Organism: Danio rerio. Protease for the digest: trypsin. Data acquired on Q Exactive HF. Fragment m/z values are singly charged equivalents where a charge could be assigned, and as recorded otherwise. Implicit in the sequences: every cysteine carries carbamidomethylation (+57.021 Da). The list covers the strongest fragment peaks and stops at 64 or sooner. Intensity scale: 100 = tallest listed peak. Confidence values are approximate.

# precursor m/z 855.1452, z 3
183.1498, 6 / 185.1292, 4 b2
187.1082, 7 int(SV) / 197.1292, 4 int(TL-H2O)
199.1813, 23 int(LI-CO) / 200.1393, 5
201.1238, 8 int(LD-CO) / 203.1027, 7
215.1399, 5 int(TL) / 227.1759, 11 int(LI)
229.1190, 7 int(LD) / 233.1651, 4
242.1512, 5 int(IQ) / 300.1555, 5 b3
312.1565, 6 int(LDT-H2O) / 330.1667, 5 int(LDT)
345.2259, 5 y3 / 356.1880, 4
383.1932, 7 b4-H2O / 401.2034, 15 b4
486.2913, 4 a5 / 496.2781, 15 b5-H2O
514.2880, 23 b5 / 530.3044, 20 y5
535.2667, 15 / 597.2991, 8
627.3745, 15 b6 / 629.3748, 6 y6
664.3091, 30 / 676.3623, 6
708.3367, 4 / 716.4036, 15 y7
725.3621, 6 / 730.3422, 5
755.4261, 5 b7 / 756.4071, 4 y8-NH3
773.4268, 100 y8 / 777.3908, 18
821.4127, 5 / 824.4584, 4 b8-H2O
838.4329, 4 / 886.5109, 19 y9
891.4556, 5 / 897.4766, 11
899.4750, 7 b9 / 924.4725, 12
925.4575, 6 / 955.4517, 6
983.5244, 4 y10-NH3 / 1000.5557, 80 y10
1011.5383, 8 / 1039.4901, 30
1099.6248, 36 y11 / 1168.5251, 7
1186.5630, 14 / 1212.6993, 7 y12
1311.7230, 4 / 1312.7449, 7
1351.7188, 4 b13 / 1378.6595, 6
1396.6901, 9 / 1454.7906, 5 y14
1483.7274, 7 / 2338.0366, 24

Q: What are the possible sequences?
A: ALDTLIQSGPINQLVNIGSVGQGLR 0.99

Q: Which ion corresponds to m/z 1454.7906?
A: The signal at m/z 1454.7906 corresponds to y14, namely the last 14 residues (NQLVNIGSVGQGLR), charge 1+.

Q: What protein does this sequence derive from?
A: Nuclear receptor coactivator 5 isoform X1 (ncoa5, A0A8M2BDI8), residues 575 to 599.